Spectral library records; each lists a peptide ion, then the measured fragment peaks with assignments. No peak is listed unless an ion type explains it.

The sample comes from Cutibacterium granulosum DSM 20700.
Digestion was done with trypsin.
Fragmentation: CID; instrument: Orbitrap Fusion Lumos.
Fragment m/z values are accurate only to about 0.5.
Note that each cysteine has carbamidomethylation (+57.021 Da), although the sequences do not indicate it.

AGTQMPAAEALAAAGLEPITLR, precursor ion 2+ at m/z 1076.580
489.17 <16> b5; 599.49 <64> y5
710.36 <11> b8-H2O; 728.44 <35> y6
841.54 <33> y7; 857.44 <13> b9
898.62 <100> y8; 899.55 <18> y8 M+1
969.55 <38> y9; 970.51 <20> y9 M+1
1024.47 <9> b11-NH3; 1040.63 <70> y10
1094.66 <10> y11-NH3 or b12-H2O; 1111.64 <51> y11
1224.80 <11> y12; 1237.60 <9> b14-NH3
1254.70 <21> b14; 1255.81 <15> b14 M+1
1295.81 <13> y13; 1311.62 <9> b15
1424.77 <19> b16 or y14; 1553.96 <11> b17
1663.98 <41> y17
P(correct): 99%

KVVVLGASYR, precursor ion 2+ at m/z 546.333
211.13 <4> b2-NH3; 228.20 <14> b2
309.23 <8> b3-H2O; 327.29 <18> b3
338.22 <4> y2; 398.34 <8> a4
408.29 <9> b4-H2O; 425.19 <11> y3
426.35 <29> b4; 427.33 <6> b4 M+1
496.30 <10> y4; 511.43 <8> a5
522.46 <6> b5-NH3; 539.39 <47> b5
540.41 <16> b5 M+1; 553.28 <97> y5
554.27 <19> y5 M+1; 596.44 <6> b6
649.57 <3> b7-H2O; 666.40 <58> y6
754.45 <4> b8; 765.50 <49> y7
766.36 <19> y7 M+1; 864.57 <100> y8
865.47 <36> y8 M+1; 963.62 <47> y9
964.61 <25> y9 M+1
P(correct): 99%

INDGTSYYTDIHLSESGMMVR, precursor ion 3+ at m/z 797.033
343.23 <14> b3; 400.17 <5> b4
501.25 <10> b5; 570.29 <5> b6-H2O
574.11 <9> y10++; 593.31 <7> y5
630.57 <28> y11++ or y16+++; 680.35 <15> y6
681.24 <8> y6 M+1; 688.03 <17> y12++
734.38 <8> b7-NH3; 738.66 <29> y13++ or b13-H2O++
759.74 <10> y20+++; 820.16 <39> y14++
896.45 <23> y8; 901.60 <27> y15++
995.72 <17> y17++; 1009.60 <13> y9
1010.57 <5> y9 M+1; 1015.49 <8> b9
1016.53 <5> b9 M+1; 1024.25 <44> y18++
1081.96 <100> y19++; 1138.87 <17> y20++
1146.62 <6> y10
P(correct): 99%

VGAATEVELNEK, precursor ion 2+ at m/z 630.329
228.13 <13> b3; 258.15 <4> y2-H2O
271.21 <12> a4; 276.17 <5> y2
299.15 <16> b4; 373.15 <11> y3-NH3
382.21 <20> b5-H2O; 390.20 <42> y3
391.02 <8> y3 M+1; 400.29 <8> b5
486.19 <6> y4-NH3; 501.35 <5> a6
503.33 <40> y4; 504.29 <8> y4 M+1
511.23 <28> b6-H2O; 512.26 <8> b6-H2O M+1
529.29 <23> b6; 530.27 <8> b6 M+1
543.49 <10> y10-H2O++; 552.47 <9> y10++
600.30 <4> a7; 610.40 <23> b7-H2O
614.37 <15> y5-H2O; 621.54 <100> precursor-H2O++
731.39 <72> y6; 732.42 <22> y6 M+1
739.44 <9> b8-H2O; 757.38 <16> b8
758.51 <6> b8 M+1; 843.42 <7> y7-NH3
852.59 <6> b9-H2O; 860.50 <50> y7
861.52 <28> y7 M+1; 870.50 <20> b9
871.46 <5> b9 M+1; 961.53 <72> y8
962.48 <31> y8 M+1; 984.50 <8> b10
985.50 <4> b10 M+1; 1032.64 <20> y9
1033.57 <14> y9 M+1; 1103.64 <13> y10
1104.66 <8> y10 M+1; 1113.64 <6> b11
1114.71 <4> b11 M+1; 1160.69 <8> y11
P(correct): 99%